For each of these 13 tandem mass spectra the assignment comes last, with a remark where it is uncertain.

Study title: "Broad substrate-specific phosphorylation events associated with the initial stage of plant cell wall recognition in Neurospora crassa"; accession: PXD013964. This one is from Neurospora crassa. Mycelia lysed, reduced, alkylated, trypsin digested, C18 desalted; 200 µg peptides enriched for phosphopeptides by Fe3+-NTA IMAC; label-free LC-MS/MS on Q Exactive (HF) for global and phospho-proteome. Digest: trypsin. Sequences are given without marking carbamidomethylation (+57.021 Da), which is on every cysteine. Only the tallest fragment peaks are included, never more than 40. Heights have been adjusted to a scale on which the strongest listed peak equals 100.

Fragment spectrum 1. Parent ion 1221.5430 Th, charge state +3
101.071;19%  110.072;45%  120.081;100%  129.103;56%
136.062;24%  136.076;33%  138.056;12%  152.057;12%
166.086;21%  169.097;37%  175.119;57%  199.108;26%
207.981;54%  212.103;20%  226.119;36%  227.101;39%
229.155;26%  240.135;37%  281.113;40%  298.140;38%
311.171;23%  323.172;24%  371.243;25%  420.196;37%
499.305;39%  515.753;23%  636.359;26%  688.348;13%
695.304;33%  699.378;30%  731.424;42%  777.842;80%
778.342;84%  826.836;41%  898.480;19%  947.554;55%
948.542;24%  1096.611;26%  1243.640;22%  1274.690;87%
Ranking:
  AAS(+79.97)AHPQDSGQGQQQGPGSTGTAGMPTEPTLHGAPVR selected as M+1 - doubtful
  AASAHPQDS(+79.97)GQGQQQ(+0.98)GPGSTGTAGMPTEPTLHGAPVR - doubtful
  AASAHPQDS(+79.97)GQGQQ(+0.98)QGPGSTGTAGMPTEPTLHGAPVR - doubtful
  AASAHPQDS(+79.97)GQGQ(+0.98)QQGPGSTGTAGMPTEPTLHGAPVR - doubtful
Measured neutral mass: 3661.607 Da (M+1 peak)
Interpreted peaks for the first candidate:
- Imm-Q, 101.07
- Imm-H, 110.07
- y(1), 175.12
- b(3)-H3PO4, 212.10
- internal-GAP, 226.12
- y(3), 371.24
- b(5)-H3PO4, 420.20
- y(5), 499.31
- y(6), 636.36
- y(9), 947.55
- y(12), 1274.69

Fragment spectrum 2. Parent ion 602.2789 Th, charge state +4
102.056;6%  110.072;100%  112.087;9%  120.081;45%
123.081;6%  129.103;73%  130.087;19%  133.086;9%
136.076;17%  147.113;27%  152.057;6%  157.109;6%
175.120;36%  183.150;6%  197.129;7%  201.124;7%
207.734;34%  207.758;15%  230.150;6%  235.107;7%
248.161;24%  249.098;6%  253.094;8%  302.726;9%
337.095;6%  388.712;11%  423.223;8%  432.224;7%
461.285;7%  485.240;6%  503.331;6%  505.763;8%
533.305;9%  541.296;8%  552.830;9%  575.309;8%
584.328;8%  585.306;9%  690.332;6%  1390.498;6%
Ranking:
  RLS(+79.97)GKDHSFVGGDAAHDTPETK selected as M+1 - leaning
  RLSGKDHS(+79.97)FVGGDAAHDTPETK selected as M+1 - doubtful
Taxon: Neurospora crassa; Measured neutral mass: 2405.086 Da (M+1 peak)
Interpreted peaks for the first candidate:
- Imm-E, 102.06
- Imm-H, 110.07
- Imm-R-NH3, 112.09
- Imm-F, 120.08
- y(1)-H2O, 129.10
- y(1)-NH3, 130.09
- y(1), 147.11
- y(2)-H2O, 230.15
- internal-SF, 235.11
- y(2), 248.16
- internal-DH, 253.09
- b(7)-H3PO4++, 388.71
- b(8)-H3PO4++, 432.22
- y(9)++, 485.24
- b(9)-H3PO4++, 505.76
- y(5), 575.31
- y(6), 690.33

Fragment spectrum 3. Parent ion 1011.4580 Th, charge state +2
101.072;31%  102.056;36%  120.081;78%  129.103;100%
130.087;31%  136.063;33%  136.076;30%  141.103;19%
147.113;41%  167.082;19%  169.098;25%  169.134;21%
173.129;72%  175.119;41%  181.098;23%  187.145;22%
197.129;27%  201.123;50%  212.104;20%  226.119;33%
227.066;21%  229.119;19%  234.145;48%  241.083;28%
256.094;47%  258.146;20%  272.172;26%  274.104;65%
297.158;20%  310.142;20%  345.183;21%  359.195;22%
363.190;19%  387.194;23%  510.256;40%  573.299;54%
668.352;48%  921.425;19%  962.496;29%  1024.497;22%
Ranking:
  ASDLAS(+79.97)ASTISGEQIFESK selected as M+1 - doubtful
  ASDLASAS(+79.97)TISGEQIFESK selected as M+1 - doubtful
  ASDLASAST(+79.97)ISGEQIFESK selected as M+1 - doubtful
Taxon: Neurospora crassa; Measured neutral mass: 2020.901 Da (M+1 peak)
Interpreted peaks for the first candidate:
- Imm-Q, 101.07
- Imm-E, 102.06
- Imm-F, 120.08
- y(1)-H2O, 129.10
- y(1)-NH3, 130.09
- y(1), 147.11
- y(2), 234.15
- b(3)-H2O, 256.09
- internal-ISG, 258.15
- b(3), 274.10
- internal-TISG, 359.20
- y(3), 363.19
- y(4), 510.26
- y(9), 1024.50

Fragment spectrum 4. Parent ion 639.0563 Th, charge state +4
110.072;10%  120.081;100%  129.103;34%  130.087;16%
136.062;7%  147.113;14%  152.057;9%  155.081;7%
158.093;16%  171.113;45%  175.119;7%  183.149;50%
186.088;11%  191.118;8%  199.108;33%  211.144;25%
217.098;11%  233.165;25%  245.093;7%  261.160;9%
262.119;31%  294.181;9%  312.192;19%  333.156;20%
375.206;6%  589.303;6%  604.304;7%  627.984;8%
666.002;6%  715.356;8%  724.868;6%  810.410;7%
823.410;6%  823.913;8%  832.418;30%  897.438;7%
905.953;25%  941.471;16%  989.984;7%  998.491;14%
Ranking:
  TPLFNAFSQARPDS(+79.97)GHGRPTTSK selected as M+1 - tentative
  TPLFNAFSQARPDSGHGRPT(+79.97)TSK selected as M+1 - doubtful
  TPLFNAFSQARPDSGHGRPTTS(+79.97)K selected as M+1 - doubtful
  TPLFNAFSQARPDSGHGRPTT(+79.97)SK selected as M+1 - doubtful
Measured neutral mass: 2552.196 Da (M+1 peak)
Interpreted peaks for the first candidate:
- Imm-H, 110.07
- Imm-F, 120.08
- y(1)-H2O, 129.10
- y(1)-NH3, 130.09
- y(1), 147.11
- internal-NA-CO, 158.09
- a(2), 171.11
- internal-PL-CO, 183.15
- internal-NA, 186.09
- b(2), 199.11
- internal-PL, 211.14
- internal-LF-CO, 233.17
- internal-LF, 261.16
- internal-FN, 262.12
- b(3)-H2O, 294.18
- b(3), 312.19
- internal-FNA, 333.16
- y(14)-H3PO4++, 724.87
- y(16)-H3PO4++, 832.42
- y(17)-H3PO4++, 905.95
- y(18)-H3PO4++, 941.47
- y(19)-H3PO4++, 998.49

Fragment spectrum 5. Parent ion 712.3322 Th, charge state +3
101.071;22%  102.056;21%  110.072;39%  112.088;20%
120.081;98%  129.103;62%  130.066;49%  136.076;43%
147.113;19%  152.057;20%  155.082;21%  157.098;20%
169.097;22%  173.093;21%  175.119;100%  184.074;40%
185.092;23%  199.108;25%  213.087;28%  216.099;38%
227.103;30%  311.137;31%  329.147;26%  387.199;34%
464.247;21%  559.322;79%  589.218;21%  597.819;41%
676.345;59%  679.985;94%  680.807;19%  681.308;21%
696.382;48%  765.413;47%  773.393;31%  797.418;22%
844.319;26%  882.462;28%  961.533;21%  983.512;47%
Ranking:
  ATVGGFPDFNS(+79.97)PVSTLTSTR selected as M+1 - leaning
Measured neutral mass: 2133.975 Da (M+1 peak)
Interpreted peaks:
- Imm-R-NH3, 112.09
- Imm-F, 120.08
- b(2)-H2O, 155.08
- b(2), 173.09
- y(1), 175.12
- y(4), 464.25
- y(5)-H2O, 559.32
- y(7), 765.41
- y(9), 961.53

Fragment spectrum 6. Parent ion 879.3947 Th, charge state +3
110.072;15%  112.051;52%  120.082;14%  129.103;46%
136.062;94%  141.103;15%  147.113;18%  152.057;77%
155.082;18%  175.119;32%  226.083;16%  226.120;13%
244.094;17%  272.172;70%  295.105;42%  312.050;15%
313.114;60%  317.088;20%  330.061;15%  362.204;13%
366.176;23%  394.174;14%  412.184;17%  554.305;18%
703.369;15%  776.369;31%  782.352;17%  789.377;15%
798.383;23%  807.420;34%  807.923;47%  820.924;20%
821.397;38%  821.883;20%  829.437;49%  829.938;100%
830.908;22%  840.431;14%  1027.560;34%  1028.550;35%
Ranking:
  ENSVPGPSSSSAASAS(+79.97)GGAIHGAVNGTGK selected as M+2 - doubtful
  ENSVPGPSSSSAAS(+79.97)ASGGAIHGAVNGTGK selected as M+2 - doubtful
  ENS(+79.97)VPGPSSSSAASASGGAIHGAVNGTGK selected as M+2 - doubtful
  ENSVPGPS(+79.97)SSSAASASGGAIHGAVNGTGK selected as M+2 - doubtful
Measured neutral mass: 2635.162 Da (M+2 peak)
Interpreted peaks for the first candidate:
- Imm-H, 110.07
- y(1)-H2O, 129.10
- y(1), 147.11
- b(2)-H2O, 226.08
- b(2), 244.09
- b(3)-H2O, 313.11
- y(4), 362.20
- b(4)-H2O, 412.18
- y(8), 703.37
- y(9), 840.43

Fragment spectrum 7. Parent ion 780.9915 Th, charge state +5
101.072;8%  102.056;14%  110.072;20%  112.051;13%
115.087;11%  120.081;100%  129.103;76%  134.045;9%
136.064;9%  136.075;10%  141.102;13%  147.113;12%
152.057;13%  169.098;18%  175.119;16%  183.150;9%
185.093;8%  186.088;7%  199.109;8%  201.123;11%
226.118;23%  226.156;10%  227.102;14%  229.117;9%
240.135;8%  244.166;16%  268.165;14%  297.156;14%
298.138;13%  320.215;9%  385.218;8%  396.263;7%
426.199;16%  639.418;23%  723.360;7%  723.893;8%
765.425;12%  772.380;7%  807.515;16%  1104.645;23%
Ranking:
  KNAAPKPSKEPS(+79.97)VEPSVEANNDPQAEPEAPAPAVKPK selected as M+2 - doubtful
  KNAAPKPS(+79.97)KEPSVEPSVEANNDPQAEPEAPAPAVKPK selected as M+2 - doubtful
Measured neutral mass: 3899.921 Da (M+2 peak)
Interpreted peaks for the first candidate:
- Imm-Q, 101.07
- Imm-E, 102.06
- y(1)-H2O, 129.10
- y(1), 147.11
- b(2)-NH3, 226.12
- y(2)-H2O, 226.16
- internal-AAP, 240.14
- y(2), 244.17
- internal-PAV, 268.17
- b(3)-NH3, 297.16
- internal-AEP, 298.14
- y(6)++, 320.22
- b(4), 385.22
- internal-PAVK, 396.26
- internal-PQAE, 426.20
- y(6), 639.42
- y(15)++, 765.43
- b(14)++, 772.38
- y(8), 807.52
- y(11), 1104.65

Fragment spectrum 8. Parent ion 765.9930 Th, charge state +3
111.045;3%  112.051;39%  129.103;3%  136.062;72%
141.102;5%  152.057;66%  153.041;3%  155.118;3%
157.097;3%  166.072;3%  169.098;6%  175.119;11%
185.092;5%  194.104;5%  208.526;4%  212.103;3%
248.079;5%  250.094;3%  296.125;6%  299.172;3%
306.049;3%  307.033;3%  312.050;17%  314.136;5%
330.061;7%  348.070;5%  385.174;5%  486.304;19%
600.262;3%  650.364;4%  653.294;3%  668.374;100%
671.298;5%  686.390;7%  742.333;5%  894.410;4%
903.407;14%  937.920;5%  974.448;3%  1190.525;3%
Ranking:
  AASAS(+79.97)ETAAPAPSEAPAEQESDK selected as M+1 - doubtful
  AAS(+79.97)ASETAAPAPSEAPAEQESDK selected as M+1 - doubtful
  AASASET(+79.97)AAPAPSEAPAEQESDK selected as M+1 - doubtful
  AASASETAAPAPS(+79.97)EAPAEQESDK selected as M+1 - doubtful
Taxon: Neurospora crassa; Measured neutral mass: 2294.957 Da (M+1 peak)
Interpreted peaks for the first candidate:
- y(1)-H2O, 129.10
- b(3)-H2O, 212.10
- b(7)-H3PO4, 600.26
- b(8)-H3PO4, 671.30
- b(9)-H3PO4, 742.33
- y(8), 903.41
- y(9), 974.45
- y(11), 1190.53

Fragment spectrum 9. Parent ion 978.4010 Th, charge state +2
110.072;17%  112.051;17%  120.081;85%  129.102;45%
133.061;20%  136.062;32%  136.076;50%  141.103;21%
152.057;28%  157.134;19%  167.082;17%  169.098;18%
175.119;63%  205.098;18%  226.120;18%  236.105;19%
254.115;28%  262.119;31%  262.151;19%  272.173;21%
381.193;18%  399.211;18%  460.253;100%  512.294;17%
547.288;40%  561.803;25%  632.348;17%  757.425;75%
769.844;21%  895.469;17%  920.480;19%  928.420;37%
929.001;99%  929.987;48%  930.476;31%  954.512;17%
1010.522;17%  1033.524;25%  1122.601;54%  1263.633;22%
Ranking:
  FGGFS(+79.97)PSSPSS(+79.97)PLSPTSR selected as M+1 - tentative
  FGGFSPSS(+79.97)PSS(+79.97)PLSPTSR selected as M+1 - doubtful
  FGGFS(+79.97)PSSPS(+79.97)SPLSPTSR selected as M+1 - doubtful
  FGGFS(+79.97)PSS(+79.97)PSSPLSPTSR selected as M+1 - doubtful
Measured neutral mass: 1954.787 Da (M+1 peak)
Interpreted peaks for the first candidate:
- Imm-F, 120.08
- y(1), 175.12
- b(2), 205.10
- b(3), 262.12
- y(2), 262.15
- y(4), 460.25
- y(5), 547.29
- y(7), 757.43
- y(10)-H3PO4, 1010.52

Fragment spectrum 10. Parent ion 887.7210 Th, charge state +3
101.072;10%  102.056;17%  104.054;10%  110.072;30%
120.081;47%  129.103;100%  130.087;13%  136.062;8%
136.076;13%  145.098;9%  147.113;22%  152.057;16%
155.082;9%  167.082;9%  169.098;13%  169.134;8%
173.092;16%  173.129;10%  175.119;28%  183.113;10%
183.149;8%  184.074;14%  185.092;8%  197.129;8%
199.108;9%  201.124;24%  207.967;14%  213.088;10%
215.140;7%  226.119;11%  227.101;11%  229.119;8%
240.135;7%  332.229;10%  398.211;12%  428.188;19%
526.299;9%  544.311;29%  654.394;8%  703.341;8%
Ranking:
  SRDS(+79.97)PPYGDISPGASGSSPHHDISR selected as M+2 - doubtful
  S(+79.97)RDSPPYGDISPGASGSSPHHDISR selected as M+2 - doubtful
  TIPNGDADVDGNGHGT(+79.97)HCSGTIAGKK selected as M+2 - doubtful
  SRDSPPYGDISPGASGSS(+79.97)PHHDISR selected as M+2 - doubtful
Measured neutral mass: 2660.141 Da (M+2 peak)
Interpreted peaks for the first candidate:
- Imm-H, 110.07
- Imm-Y, 136.08
- y(1), 175.12
- b(4)-H3PO4, 428.19

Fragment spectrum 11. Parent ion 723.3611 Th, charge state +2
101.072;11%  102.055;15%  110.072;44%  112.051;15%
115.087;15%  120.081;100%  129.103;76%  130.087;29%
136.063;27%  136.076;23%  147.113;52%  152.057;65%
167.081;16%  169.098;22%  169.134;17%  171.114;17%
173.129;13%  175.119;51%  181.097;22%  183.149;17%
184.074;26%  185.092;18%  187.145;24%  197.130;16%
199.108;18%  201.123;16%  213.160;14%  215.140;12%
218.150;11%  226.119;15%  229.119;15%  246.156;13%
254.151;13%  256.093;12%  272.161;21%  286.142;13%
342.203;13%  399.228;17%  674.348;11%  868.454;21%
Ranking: no peptide assigned
Measured neutral mass: 1444.708 Da

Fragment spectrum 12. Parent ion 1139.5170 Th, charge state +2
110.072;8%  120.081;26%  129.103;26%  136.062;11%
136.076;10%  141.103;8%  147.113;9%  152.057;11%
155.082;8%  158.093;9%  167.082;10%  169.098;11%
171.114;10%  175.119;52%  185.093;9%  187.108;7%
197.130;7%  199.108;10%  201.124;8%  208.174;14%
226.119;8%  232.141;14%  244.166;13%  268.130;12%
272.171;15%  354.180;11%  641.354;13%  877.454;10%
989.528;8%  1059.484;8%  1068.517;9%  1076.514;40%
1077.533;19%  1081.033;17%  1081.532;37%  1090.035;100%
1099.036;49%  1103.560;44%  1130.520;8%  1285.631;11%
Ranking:
  AFGGSVSSGSRT(+79.97)PENMSVASLR selected as M+1 - tentative
Measured neutral mass: 2277.019 Da (M+1 peak)
Interpreted peaks:
- Imm-F, 120.08
- y(1)-NH3, 158.09
- internal-SV-H2O, 169.10
- internal-VA, 171.11
- y(1), 175.12
- internal-SV, 187.11
- internal-SL, 201.12
- y(8), 877.45
- b(12)-H3PO4, 1076.51
- prec-H3PO4++, 1090.04
- y(10), 1103.56
- prec-NH3++, 1130.52

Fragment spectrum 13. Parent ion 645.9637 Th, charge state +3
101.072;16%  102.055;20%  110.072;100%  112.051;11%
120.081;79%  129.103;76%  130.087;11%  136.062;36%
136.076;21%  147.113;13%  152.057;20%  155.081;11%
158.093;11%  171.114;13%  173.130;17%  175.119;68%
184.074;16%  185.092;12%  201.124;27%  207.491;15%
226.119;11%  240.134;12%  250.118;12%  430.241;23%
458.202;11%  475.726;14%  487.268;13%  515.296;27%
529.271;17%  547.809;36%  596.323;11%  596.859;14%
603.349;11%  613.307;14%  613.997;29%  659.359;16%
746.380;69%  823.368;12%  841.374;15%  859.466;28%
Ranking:
  ERGDS(+79.97)INSHISATPSQR selected as M+1 - tentative
  ERGDSINS(+79.97)HISATPSQR selected as M+1 - tentative
Taxon: Neurospora crassa; Measured neutral mass: 1934.869 Da (M+1 peak)
Interpreted peaks for the first candidate:
- Imm-Q, 101.07
- a(1), 102.06
- Imm-H, 110.07
- y(1)-NH3, 158.09
- y(1), 175.12
- y(8)++, 430.24
- b(4), 458.20
- y(4), 487.27
- y(6), 659.36
- y(7), 746.38
- b(8)-H3PO4, 841.37
- y(8), 859.47